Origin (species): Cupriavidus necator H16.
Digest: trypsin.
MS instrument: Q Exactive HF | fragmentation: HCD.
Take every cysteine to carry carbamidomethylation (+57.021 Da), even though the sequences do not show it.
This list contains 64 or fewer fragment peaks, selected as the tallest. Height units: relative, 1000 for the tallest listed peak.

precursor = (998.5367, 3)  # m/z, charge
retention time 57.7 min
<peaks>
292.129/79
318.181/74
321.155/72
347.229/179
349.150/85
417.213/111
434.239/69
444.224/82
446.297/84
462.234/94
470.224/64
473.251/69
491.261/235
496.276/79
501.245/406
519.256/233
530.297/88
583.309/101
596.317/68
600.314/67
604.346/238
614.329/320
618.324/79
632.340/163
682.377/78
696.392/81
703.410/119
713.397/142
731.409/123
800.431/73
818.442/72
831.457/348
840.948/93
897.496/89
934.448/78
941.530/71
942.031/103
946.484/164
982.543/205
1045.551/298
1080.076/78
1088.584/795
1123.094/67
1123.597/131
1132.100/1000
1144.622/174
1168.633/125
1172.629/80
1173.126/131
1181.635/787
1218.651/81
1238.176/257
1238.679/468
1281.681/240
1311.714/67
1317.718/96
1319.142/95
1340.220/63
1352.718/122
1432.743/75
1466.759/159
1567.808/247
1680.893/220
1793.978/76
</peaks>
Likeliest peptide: GLGSGFIVSPDGLILTNAHVVDGAQEVTVK (0.99)
Modified residues: none; Error: +0.4 ppm; Share of listed intensity explained: 83%; Cleavages seen: 19 of 29; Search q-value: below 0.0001; Protein match: Probable periplasmic serine endoprotease DegP-like (H16_B0159, Q0K4W4); Residues: 118-147; Observed mass: 2992.588 Da; Order not shown by the fragments: G1-S4, P10-D11, G12-L13, G23-E26, T28-K30
Identified fragments: 292.129 (int SGF) | 318.181 (int GFI) | 347.229 (y3) | 349.150 (int GSGF) | 446.297 (y4) | 491.261 (a6) | 496.276 (int PDGLI) | 501.245 (b6-H2O) | 519.256 (b6) | 604.346 (a7) | 614.329 (b7-H2O) | 632.340 (b7) | 703.410 (a8) | 713.397 (b8-H2O) | 731.409 (b8) | 800.431 (b9-H2O) | 818.442 (b9) | 831.457 (y8) | 840.948 (y16++) | 897.496 (y17++) | 946.484 (y9) | 982.543 (y19++) | 1045.551 (y10) | 1080.076 (y21-NH3++) | 1088.584 (y21++) | 1123.094 (y22-H2O++) | 1123.597 (y22-NH3++) | 1132.100 (y22++) | 1144.622 (y11) | 1172.629 (y23-H2O++) | 1173.126 (y23-NH3++) | 1181.635 (y23++) | 1238.176 (y24++) | 1238.679 (y24++ 13C) | 1281.681 (y12) | 1311.714 (y25++) | 1340.220 (y26++) | 1352.718 (y13) | 1466.759 (y14) | 1567.808 (y15) | 1680.893 (y16) | 1793.978 (y17)